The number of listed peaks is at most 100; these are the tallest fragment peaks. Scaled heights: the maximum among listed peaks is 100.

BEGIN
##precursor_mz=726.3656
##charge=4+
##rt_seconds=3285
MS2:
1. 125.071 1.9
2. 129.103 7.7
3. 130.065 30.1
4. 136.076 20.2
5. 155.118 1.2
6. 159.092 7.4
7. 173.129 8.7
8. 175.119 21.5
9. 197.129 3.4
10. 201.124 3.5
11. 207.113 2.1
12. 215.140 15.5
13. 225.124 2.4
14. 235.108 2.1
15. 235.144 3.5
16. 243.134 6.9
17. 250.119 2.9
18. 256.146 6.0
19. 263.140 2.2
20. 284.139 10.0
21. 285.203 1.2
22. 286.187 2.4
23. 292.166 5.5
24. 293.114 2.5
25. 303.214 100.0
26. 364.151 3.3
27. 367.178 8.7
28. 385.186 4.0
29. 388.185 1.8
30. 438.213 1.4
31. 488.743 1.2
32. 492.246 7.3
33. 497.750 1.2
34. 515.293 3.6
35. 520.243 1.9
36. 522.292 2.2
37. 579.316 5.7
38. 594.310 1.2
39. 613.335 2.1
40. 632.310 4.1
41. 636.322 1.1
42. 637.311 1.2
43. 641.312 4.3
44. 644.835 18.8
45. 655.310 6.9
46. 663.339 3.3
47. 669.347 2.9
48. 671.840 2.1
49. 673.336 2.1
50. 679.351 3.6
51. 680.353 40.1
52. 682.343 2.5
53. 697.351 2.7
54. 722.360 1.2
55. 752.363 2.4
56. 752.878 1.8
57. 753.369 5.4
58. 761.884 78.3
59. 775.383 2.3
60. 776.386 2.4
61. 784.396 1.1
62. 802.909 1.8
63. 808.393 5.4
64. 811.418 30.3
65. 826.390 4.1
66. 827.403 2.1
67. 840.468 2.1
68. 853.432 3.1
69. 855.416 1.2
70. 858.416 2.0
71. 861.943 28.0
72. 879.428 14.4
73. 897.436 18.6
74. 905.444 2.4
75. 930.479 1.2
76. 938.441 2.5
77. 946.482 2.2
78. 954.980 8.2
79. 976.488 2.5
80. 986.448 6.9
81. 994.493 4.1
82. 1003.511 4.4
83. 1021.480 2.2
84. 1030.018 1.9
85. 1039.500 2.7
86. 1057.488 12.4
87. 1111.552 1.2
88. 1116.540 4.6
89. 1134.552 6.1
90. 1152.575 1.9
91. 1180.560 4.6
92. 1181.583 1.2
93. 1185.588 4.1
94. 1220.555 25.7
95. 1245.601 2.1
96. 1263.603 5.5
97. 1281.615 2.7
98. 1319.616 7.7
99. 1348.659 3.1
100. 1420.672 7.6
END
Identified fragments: y(1) +R = 175.119, y(2) +K = 303.214, y(4) +PD = 515.293, y(8)++ = 522.292, y(9)++ +N = 579.316, y(10)++ +M = 644.835, y(11)++ +A = 680.353, y(12)++ +Y = 761.884, y(13)++ +V = 811.418, y(14)++ +T = 861.943, y(15)++ +W = 954.980, y(16)++ +P = 1003.511, y(16)+++ = 669.347, b(2) +EI = 243.134, b(5) +YKY = 697.351, b(7) +EA = 897.436, b(8) +P = 994.493, b(8)++ = 497.750, b(9) +W = 1180.560, b(10) +T = 1281.615, b(10)++ = 641.312, b(18)++ = 1116.540, y(2)-H2O = 285.203, y(2)-NH3 = 286.187, y(7)-NH3 = 840.468, y(10)-NH3++ = 636.322, y(11)-NH3++ = 671.840, y(12)-H2O++ = 752.878, y(12)-NH3++ = 753.369, y(13)-NH3++ = 802.909, y(14)-NH3++ = 853.432, y(17)-H2O++ = 1030.018, b(2)-H2O = 225.124, b(3)-H2O = 388.185, b(5)-H2O = 679.351, b(6)-H2O = 808.393, b(7)-H2O = 879.428, b(8)-H2O = 976.488, b(8)-H2O++ = 488.743, b(10)-H2O = 1263.603, b(10)-H2O++ = 632.310, a(2) = 215.140, a(9) = 1152.575, int. TV-CO = 173.129, int. TV = 201.124, int. YA-CO = 207.113, int. YA = 235.108, int. VY-CO = 235.144, int. PW-CO = 256.146, int. VY = 263.140, int. PW = 284.139, int. YK = 292.166, int. YE = 293.114, int. YEA = 364.151, int. PWT-H2O = 367.178, int. PWT = 385.186, int. KYEA = 492.246, Y immonium = 136.076, W immonium = 159.092
What it could be:
- EIYKYEAPWTVYAMNWSVRPDKR | 99%
PTMs: none | Monoisotopic mass: 2901.4272 Da | Precursor error: +2.1 ppm | Measured neutral mass: 2901.433 Da | Residues whose order the peaks leave open: E1-I2, Y3-Y5, E6-A7, W16-V18, P20-D21

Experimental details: The sample is from Homo sapiens. Proteolytic enzyme: trypsin. Dissociation method: HCD.